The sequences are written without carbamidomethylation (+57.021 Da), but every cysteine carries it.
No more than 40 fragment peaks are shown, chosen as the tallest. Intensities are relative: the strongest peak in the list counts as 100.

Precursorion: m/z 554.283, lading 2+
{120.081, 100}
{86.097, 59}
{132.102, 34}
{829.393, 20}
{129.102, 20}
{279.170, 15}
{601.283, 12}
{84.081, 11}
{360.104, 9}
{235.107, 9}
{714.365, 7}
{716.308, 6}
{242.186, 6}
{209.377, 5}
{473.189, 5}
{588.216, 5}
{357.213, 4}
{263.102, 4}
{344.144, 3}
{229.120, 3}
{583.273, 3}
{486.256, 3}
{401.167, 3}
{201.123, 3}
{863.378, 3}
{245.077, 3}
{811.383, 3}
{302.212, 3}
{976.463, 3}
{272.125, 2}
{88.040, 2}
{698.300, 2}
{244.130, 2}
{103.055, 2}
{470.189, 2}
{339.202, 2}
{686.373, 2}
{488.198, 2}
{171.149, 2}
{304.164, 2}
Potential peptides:
1) LKDEDLDFL - 0.99
Mods: none
Theoretical neutral mass: 1106.5496 Da
Explained intensity: 85%
Bond coverage: 7 of 8
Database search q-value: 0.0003
Order not shown by the fragments: L1-K2
Assigned peaks: 132.102 (y1) | 279.170 (y2) | 242.186 (b2) | 357.213 (b3) | 486.256 (b4) | 601.283 (b5) | 714.365 (b6) | 829.393 (b7) | 976.463 (b8) | 339.202 (b3-H2O) | 583.273 (b5-H2O) | 811.383 (b7-H2O) | 686.373 (a6) | 201.123 (internal DL-CO) | 229.120 (internal DL) | 235.107 (internal DF-CO) | 244.130 (internal KD) | 245.077 (internal DE) | 263.102 (internal DF) | 344.144 (internal DLD) | 360.104 (internal DED) | 473.189 (internal DEDL) | 488.198 (internal KDED) | 84.081 (Imm-K-NH3) | 86.097 (Imm-L/I) | 88.040 (Imm-D) | 120.081 (Imm-F)

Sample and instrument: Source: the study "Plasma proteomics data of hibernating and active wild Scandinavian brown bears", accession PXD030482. In terms of species, the sample is from Ursus arctos arctos. Sample conditions: material: blood plasma (EDTA); extract: 50K MWCO filter permeate. The digestion used trypsin. The instrument in this experiment was Q Exactive HF; ions were fragmented by HCD.